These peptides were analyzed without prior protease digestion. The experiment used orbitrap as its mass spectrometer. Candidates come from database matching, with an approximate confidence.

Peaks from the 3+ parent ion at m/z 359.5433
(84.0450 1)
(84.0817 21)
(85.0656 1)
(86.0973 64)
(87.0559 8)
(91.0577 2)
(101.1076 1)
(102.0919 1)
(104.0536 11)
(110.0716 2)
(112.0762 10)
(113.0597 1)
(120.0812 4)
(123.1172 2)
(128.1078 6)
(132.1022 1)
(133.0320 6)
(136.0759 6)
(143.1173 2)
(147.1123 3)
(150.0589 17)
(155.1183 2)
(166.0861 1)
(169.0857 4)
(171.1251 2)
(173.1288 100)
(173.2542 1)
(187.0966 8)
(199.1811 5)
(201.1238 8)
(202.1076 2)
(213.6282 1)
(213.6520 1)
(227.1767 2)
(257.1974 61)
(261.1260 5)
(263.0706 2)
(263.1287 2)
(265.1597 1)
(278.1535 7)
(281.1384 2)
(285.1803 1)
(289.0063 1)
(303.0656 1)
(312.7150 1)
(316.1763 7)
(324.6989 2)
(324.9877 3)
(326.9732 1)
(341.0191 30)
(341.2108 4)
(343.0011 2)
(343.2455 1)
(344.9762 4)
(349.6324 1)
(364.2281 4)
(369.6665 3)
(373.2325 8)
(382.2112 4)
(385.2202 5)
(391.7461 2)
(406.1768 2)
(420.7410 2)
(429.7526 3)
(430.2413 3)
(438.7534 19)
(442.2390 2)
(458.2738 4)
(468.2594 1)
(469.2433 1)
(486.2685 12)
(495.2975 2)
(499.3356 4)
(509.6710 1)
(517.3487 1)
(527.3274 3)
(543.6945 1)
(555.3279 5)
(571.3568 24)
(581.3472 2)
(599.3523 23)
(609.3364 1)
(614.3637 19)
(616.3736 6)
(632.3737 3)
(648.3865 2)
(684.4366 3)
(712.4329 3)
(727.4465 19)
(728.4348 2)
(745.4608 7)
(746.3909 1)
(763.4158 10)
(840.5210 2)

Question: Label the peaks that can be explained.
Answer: 150.0589 = y1 +M, 278.1535 = y2 +K, 648.3865 = y5 +RTI, 324.6989 = y5^2, 763.4158 = y6 +D, 382.2112 = y6^2, 438.7534 = y7^2 +I, 495.2975 = y8^2 +L, 201.1238 = b2 +SL, 261.1260 = y2-NH3, 746.3909 = y6-NH3, 429.7526 = y7-H2O^2, 430.2413 = y7-NH3^2, 173.1288 = a2, 385.2202 = internal-IDR, 486.2685 = internal-IDRT, 499.3356 = internal-RTIK, 84.0817 = immonium K-NH3, 86.0973 = immonium L/I, 101.1076 = immonium K, 104.0536 = immonium M

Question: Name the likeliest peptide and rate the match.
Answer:
#1 SLIDRTIKM, 99%

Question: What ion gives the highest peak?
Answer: At m/z 173.1288: a2, corresponding to the first 2 residues (SL), charge 1+, minus CO.